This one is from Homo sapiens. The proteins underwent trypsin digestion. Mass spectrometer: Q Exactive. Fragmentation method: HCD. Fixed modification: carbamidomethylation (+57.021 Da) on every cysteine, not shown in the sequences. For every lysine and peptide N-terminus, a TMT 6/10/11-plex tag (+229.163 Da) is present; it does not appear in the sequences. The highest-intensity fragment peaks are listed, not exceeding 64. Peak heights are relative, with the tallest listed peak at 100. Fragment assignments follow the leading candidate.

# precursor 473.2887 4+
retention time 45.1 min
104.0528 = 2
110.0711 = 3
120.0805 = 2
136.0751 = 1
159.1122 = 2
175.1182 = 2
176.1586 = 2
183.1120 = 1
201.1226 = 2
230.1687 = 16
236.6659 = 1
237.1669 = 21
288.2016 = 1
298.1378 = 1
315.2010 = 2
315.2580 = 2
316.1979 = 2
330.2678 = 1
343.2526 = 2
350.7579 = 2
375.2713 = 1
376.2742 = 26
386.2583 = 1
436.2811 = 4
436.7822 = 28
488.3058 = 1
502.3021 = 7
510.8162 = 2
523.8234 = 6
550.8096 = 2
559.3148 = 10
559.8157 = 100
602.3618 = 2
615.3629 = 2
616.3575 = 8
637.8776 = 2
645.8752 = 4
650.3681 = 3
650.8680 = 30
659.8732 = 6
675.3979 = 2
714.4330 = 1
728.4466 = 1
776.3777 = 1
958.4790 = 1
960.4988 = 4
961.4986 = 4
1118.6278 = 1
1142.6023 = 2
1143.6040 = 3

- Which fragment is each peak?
  imm M = 104.05, internal-IS-H2O = 183.11, internal-IS = 201.12, tag ion = 230.17, y2++ = 237.17, a1 = 315.26, b1 = 343.25, b2++ = 350.76, y1 = 376.27, b4++ = 436.78, b5++ = 502.30, b6-H2O++ = 550.81, b6++ = 559.82, b7++ = 616.36, b8-H2O++ = 650.87, b8++ = 659.87, b6 = 1118.63

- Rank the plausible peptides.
  IKGDMDISVPK, 99%

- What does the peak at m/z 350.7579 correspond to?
  The m/z 350.7579 peak is b2++, meaning the first 2 residues (IK), charge 2+.

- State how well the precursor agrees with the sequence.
  We calculate m/z 473.2889, so the error is -0.4 ppm.

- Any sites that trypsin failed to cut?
  The number of missed sites is 1: after K2.

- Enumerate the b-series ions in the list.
  b1, b2, b4, b5, b6, b7 and b8.